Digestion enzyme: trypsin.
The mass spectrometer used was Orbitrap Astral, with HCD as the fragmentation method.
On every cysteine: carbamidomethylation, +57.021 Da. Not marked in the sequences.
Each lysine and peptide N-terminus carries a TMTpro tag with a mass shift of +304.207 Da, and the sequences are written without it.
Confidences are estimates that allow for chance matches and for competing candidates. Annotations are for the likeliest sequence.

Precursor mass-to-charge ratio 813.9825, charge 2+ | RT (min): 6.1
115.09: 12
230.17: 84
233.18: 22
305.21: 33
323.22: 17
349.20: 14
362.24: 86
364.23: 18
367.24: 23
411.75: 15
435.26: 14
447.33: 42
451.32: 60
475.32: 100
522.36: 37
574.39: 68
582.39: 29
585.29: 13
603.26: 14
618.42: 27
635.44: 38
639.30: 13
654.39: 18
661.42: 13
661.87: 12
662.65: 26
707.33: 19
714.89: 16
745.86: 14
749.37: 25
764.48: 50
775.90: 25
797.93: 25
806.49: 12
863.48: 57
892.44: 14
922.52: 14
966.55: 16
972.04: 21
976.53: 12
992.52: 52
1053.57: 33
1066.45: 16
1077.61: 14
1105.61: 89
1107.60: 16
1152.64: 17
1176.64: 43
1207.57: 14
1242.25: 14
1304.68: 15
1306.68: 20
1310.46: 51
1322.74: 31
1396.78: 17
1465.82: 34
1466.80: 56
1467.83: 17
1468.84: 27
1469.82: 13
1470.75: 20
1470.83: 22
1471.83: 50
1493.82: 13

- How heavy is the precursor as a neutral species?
  From (m/z − 1.00728) × 2 we get 1625.950 Da.

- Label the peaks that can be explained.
  whole tag 305.21, b_1 362.24, a_2 447.33, y_1 451.32, b_2 475.32, y_2 522.36, b_3 574.39, y_3 635.44, b_4 661.42, y_4 764.48, b_6 863.48, b_7 992.52, y_7 1053.57, a_8 1077.61, b_8 1105.61, y_8 1152.64, b_9 1176.64

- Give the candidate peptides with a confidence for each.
  GLVSSDELAK
Confidence: 99%